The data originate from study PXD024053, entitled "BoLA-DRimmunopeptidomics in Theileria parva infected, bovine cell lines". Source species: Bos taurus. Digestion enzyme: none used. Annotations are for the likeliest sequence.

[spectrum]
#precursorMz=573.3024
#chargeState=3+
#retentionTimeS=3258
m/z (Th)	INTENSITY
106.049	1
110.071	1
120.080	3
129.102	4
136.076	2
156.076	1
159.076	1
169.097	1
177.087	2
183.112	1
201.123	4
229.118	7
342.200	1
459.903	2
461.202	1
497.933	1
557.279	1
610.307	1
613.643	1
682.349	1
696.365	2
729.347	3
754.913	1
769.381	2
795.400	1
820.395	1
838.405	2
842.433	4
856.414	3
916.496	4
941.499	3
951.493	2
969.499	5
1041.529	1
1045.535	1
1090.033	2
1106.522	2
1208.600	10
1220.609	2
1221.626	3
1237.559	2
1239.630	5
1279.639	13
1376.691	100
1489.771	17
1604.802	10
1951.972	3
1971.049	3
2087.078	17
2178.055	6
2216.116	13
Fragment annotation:
| m/z | ion |
|---|---|
| 110.071 | imm. H |
| 120.080 | imm. F |
| 136.076 | imm. Y |
| 156.076 | y1 |
| 169.097 | int. PA |
| 201.123 | a2 |
| 229.118 | b2 |
| 342.200 | b3 |
| 461.202 | int. PAYE |
| 916.496 | y7 |
| 1045.535 | y8 |
| 1208.600 | y9 |
| 1279.639 | y10 |
| 1376.691 | y11 |
| 1489.771 | y12 |
| 1604.802 | y13 |
Best match: LDLPAYESFEKLRH
Conf.: 0.99
Modifications: none | Monoisotopic mass: 1716.8835 Da | Error: +1.1 ppm | Matched intensity: 63% | Cleavages seen: 8 of 13 | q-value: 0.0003 | Protein match: E3 ubiquitin-protein ligase HUWE1 (HUWE1, A0AAA9SGA6) | Residues: 4395-4408 | Taxon: Bos taurus | Order not shown by the fragments: S8-R13